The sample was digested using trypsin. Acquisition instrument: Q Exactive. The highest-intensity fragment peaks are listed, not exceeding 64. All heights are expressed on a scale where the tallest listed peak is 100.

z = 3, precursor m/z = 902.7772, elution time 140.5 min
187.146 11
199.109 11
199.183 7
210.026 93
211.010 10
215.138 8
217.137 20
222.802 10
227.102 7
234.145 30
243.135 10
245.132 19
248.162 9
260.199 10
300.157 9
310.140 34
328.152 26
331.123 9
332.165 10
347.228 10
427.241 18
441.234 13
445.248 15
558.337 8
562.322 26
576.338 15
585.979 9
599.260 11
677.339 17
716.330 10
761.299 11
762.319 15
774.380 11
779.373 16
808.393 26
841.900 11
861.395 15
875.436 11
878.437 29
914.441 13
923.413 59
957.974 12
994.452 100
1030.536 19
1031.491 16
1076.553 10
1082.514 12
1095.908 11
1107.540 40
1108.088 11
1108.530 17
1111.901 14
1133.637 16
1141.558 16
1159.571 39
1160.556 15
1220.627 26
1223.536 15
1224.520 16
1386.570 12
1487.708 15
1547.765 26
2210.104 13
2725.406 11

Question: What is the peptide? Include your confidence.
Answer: IMSLIDSGNVEPTELLADMDSQISK
Confidence: 99%

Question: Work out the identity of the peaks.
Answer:
ion	m/z
int(PT)	199.109
int(EL-CO)	215.138
a2	217.137
int(EP)	227.102
y2	234.145
int(EL)	243.135
b2	245.132
int(LAD)	300.157
int(EPT-H2O)	310.140
int(EPT)	328.152
int(DSQ)	331.123
b3	332.165
y3	347.228
b4-H2O	427.241
int(PTEL)	441.234
b4	445.248
b5	558.337
y5	562.322
y6	677.339
y14++	774.380
y7	808.393
b9-NH3	914.441
y8	923.413
y9	994.452
b10	1030.536
y10	1107.540
b11-H2O	1141.558
b11	1159.571
y11	1220.627
y14	1547.765

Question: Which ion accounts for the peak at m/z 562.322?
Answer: Peak m/z 562.322 -> y5: the last 5 residues (SQISK), charge 1+.

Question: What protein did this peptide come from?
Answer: 65-kDa microtubule-associated protein 1 (MAP65-1, Q9FLP0), residues 345 to 369; number of other genes with the same peptide: 1.

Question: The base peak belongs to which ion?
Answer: The signal at m/z 994.452 is annotated y9: the last 9 residues (ADMDSQISK), charge 1+.

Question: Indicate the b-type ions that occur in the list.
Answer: b2, b3, b4, b5, b10 and b11.